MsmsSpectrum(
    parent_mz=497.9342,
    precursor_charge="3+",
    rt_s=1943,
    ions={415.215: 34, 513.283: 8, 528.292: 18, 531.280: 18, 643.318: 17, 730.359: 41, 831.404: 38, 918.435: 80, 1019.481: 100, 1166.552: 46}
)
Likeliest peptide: ILVFTSTSDIHMK (prob. 0.99)
Modified residues: none | Chemical formula: C67H110N16O20S | Precursor mass error: +0.3 ppm | Backbone bonds with an ion: 8 of 12 | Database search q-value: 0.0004 | Observed mass: 1490.781 Da | Stretches of unproven order: I1-V3, H11-K13
What each peak is: 1019.481 -> y9; 918.435 -> y8; 1166.552 -> y10; 730.359 -> y6; 831.404 -> y7; 415.215 -> y3; 528.292 -> y4; 643.318 -> y5

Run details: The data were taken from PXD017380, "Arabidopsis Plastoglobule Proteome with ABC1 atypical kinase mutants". The specimen is from Arabidopsis thaliana. Recorded for this sample: strain: Col-0; time: 2.5 weeks growth; medium: soil, 16 hour photoperiod. The protein sample was treated with trypsin for digestion. Analysis was carried out on Q Exactive.